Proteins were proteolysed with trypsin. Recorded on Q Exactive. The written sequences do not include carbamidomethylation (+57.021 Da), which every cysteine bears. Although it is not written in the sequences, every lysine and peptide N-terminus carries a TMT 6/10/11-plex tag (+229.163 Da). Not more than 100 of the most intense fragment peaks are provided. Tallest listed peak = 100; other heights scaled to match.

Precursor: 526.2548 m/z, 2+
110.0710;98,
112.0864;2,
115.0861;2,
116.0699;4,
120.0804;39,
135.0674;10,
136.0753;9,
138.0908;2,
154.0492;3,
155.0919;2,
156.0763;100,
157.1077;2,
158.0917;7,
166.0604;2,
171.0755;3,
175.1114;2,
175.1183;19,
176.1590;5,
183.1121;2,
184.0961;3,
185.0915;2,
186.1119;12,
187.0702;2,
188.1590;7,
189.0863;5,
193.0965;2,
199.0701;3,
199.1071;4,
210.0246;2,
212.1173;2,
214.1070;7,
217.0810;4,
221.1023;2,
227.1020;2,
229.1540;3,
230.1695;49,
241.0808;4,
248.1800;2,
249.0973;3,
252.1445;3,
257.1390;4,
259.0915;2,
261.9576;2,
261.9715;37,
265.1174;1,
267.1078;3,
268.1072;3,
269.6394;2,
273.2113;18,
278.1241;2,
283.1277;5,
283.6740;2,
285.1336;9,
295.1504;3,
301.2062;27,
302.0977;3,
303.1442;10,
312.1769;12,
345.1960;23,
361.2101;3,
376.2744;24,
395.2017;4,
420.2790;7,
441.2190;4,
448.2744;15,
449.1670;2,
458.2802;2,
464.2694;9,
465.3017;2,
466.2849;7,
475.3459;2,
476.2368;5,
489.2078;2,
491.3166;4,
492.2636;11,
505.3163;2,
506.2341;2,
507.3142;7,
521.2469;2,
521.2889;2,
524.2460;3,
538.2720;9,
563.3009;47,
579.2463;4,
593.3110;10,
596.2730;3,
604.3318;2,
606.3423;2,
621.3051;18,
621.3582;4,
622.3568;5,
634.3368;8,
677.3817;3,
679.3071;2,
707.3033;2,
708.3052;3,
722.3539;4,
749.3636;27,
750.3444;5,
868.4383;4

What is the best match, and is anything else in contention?
AFN[+0.9840]ADFH [0.98]

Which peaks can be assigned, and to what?
m/z 110.0710: immonium H
m/z 120.0804: immonium F
m/z 156.0763: y1
m/z 187.0702: int N[+0.9840]A
m/z 230.1695: tag ion
m/z 273.2113: a1
m/z 285.1336: y2-H2O
m/z 301.2062: b1
m/z 302.0977: int N[+0.9840]AD
m/z 303.1442: y2
m/z 420.2790: a2
m/z 448.2744: b2
m/z 449.1670: int FN[+0.9840]AD
m/z 489.2078: y4
m/z 563.3009: b3
m/z 606.3423: a4
m/z 634.3368: b4
m/z 749.3636: b5

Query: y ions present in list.
y1, y2 and y4.